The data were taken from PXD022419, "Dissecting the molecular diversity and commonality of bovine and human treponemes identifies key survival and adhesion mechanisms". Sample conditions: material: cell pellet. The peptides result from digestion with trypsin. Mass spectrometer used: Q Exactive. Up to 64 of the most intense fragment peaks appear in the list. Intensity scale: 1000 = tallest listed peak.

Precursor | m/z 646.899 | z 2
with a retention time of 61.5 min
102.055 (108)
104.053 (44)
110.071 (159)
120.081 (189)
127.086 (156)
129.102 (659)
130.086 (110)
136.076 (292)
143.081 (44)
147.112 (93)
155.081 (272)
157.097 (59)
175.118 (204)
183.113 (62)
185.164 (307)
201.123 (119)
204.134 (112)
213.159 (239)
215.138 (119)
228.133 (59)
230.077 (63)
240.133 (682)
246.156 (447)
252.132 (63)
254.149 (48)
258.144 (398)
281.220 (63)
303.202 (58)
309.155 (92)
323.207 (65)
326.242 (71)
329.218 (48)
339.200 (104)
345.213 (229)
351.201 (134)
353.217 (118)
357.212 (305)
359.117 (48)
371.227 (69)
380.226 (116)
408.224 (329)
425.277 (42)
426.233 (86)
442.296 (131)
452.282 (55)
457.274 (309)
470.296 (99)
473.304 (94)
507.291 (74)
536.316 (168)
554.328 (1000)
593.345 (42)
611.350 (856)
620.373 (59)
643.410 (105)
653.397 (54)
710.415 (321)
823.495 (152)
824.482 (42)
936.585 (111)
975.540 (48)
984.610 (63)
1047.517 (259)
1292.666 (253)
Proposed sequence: GSIVLLVGPPGVGK
Probability correct: 99%
Share of listed intensity explained: 65%
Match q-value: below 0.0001
Neutral mass: 1291.783 Da
Annotation: {"y6": 554.33, "y7": 611.35, "b3-H2O": 240.13, "y1-H2O": 129.10, "b3": 258.14, "internal-PPGVG": 408.22, "y8": 710.42, "y5": 457.27, "internal-IV-CO": 185.16, "b4": 357.21, "internal-GP": 155.08, "internal-IV": 213.16, "internal-GP-CO": 127.09, "y9": 823.50, "internal-VGPP": 351.20, "internal-SI": 201.12, "y2": 204.13, "y10": 936.59, "y1-NH3": 130.09, "b4-H2O": 339.20, "b5": 470.30, "y1": 147.11, "internal-GPPG": 309.16, "internal-IVL": 326.24, "internal-GPP": 252.13, "internal-SI-H2O": 183.11, "internal-VG": 157.10, "y3": 303.20, "b5-H2O": 452.28, "internal-VGP": 254.15, "a4": 329.22}